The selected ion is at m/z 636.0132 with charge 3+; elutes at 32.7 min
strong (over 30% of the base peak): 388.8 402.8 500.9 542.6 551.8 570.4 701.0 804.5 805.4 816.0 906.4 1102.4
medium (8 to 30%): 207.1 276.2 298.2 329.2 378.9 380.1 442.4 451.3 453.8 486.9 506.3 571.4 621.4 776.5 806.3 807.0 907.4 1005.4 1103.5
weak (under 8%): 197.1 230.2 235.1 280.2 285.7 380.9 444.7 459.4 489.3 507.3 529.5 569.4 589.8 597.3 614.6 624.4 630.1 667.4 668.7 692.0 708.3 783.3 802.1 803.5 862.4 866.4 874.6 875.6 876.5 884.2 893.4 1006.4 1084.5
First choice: (tmt)-VLQPHPVTPSDTETR (prob. 99%)
PTMs: a TMT 6/10/11-plex tag on the N-terminus
Chemical formula: C80[13C]4H137N22[15N]O27
Monoisotopic mass: 1905.0159 Da
Precursor error: +1.0 ppm
Intensity explained: 67%
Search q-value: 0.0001
From protein: Gem-associated protein 4 (GEMIN4, P57678)
Protein positions: 77-91
Precursor neutral mass: 1905.018 Da
Order not shown by the fragments: T8-P9, T12-E13
Labelled peaks: 276.2 y2 | 329.2 b1 | 402.8 b5^2 | 442.4 b2 | 444.7 y8-18^2 | 451.3 b6^2 | 453.8 y8^2 | 500.9 b7^2 | 506.3 y4 | 507.3 y4 isotope | 551.8 y10^2 | 570.4 b3 | 571.4 b3 isotope | 621.4 y5 | 667.4 b4 | 668.7 y12^2 | 692.0 b11-18^2 | 701.0 b11^2 | 708.3 y6 | 776.5 a5 | 804.5 b5 | 816.0 b13^2 | 866.4 b14^2 | 906.4 y8 | 907.4 y8 isotope | 1005.4 y9 | 1006.4 y9 isotope | 1102.4 y10 | 1103.5 y10 isotope

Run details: Species of origin: Homo sapiens. Digestion of the proteins employed trypsin. For these measurements the instrument was Orbitrap Fusion Lumos and fragmentation was done by CID. Low-resolution MS/MS; allow 0.5 m/z on fragment masses.